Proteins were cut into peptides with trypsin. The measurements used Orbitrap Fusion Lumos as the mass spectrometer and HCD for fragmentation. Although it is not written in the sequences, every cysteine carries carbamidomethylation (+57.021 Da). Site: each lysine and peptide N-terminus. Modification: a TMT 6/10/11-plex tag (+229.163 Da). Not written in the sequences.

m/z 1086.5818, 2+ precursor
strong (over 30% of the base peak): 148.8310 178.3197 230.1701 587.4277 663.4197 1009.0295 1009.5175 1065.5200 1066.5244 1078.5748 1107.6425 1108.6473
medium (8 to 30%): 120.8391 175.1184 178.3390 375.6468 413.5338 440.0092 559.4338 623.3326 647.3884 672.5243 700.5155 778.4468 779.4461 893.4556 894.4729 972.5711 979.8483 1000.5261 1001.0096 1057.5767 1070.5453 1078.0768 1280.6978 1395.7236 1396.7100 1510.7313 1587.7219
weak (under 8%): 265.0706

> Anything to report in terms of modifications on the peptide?
Nope.

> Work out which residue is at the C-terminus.
It is arginine (R).

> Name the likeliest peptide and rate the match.
KIYEDGDDDMKR
Probability: 0.99
Close rivals: none close

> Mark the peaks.
m/z 175.1184: y1
m/z 230.1701: whole tag
m/z 559.4338: a1
m/z 587.4277: b1
m/z 663.4197: y3
m/z 672.5243: a2
m/z 700.5155: b2
m/z 778.4468: y4
m/z 893.4556: y5
m/z 1065.5200: y7
m/z 1078.0768: prec-NH3^2
m/z 1107.6425: b5
m/z 1108.6473: b5 13C

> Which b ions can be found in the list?
b1, b2 and b5.

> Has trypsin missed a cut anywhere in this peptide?
2: after K1 and K11.

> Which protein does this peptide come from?
Calcyclin-binding protein (CACYBP, Q9HB71), residues 197 to 208.

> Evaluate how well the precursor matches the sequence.
The theoretical m/z is 1086.5823, which gives an error of -0.5 ppm.